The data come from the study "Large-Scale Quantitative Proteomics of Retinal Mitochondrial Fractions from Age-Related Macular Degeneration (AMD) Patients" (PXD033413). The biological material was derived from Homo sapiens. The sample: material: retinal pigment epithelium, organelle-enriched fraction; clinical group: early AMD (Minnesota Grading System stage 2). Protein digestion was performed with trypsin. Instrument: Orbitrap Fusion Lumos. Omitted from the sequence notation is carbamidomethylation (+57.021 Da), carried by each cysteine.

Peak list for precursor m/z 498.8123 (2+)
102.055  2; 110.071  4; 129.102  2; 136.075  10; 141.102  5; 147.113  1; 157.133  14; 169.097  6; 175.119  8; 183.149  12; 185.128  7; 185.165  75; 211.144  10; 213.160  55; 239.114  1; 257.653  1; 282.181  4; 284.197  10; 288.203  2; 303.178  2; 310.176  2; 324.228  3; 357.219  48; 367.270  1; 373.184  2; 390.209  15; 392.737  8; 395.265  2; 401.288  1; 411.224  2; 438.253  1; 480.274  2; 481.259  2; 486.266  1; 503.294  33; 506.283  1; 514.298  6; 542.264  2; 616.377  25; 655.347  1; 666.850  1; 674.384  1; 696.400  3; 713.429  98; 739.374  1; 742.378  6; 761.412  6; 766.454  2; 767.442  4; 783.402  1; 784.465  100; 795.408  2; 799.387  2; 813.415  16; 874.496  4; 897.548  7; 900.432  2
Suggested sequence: VIAPLLSQR [0.99]
Modified residues: none | Chemical formula: C45H81N13O12 | Calculated monoisotopic mass: 995.6128 Da | Matched intensity: 86% | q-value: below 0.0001 | Species: Homo sapiens
Interpreted peaks:
102.055  2 (unassigned); 110.071  4 (unassigned); 129.102  2 (unassigned); 136.075  10 (unassigned); 141.102  5 (int(AP-CO)); 147.113  1 (unassigned); 157.133  14 (int(IA-CO)); 169.097  6 (int(AP)); 175.119  8 (y1); 183.149  12 (int(PL-CO)); 185.128  7 (int(IA)); 185.165  75 (a2); 211.144  10 (int(PL)); 213.160  55 (b2); 239.114  1 (unassigned); 257.653  1 (unassigned); 282.181  4 (int(IAP)); 284.197  10 (b3); 288.203  2 (unassigned); 303.178  2 (y2); 310.176  2 (unassigned); 324.228  3 (int(PLL)); 357.219  48 (y6^2+); 367.270  1 (unassigned); 373.184  2 (y3-NH3); 390.209  15 (y3); 392.737  8 (y7^2+); 395.265  2 (int(IAPL)); 401.288  1 (unassigned); 411.224  2 (unassigned); 438.253  1 (unassigned); 480.274  2 (unassigned); 481.259  2 (unassigned); 486.266  1 (y4-NH3); 503.294  33 (y4); 506.283  1 (unassigned); 514.298  6 (unassigned); 542.264  2 (unassigned); 616.377  25 (y5); 655.347  1 (unassigned); 666.850  1 (unassigned); 674.384  1 (unassigned); 696.400  3 (y6-NH3); 713.429  98 (y6); 739.374  1 (unassigned); 742.378  6 (unassigned); 761.412  6 (unassigned); 766.454  2 (y7-H2O); 767.442  4 (y7-NH3); 783.402  1 (unassigned); 784.465  100 (y7); 795.408  2 (unassigned); 799.387  2 (unassigned); 813.415  16 (unassigned); 874.496  4 (unassigned); 897.548  7 (y8); 900.432  2 (unassigned)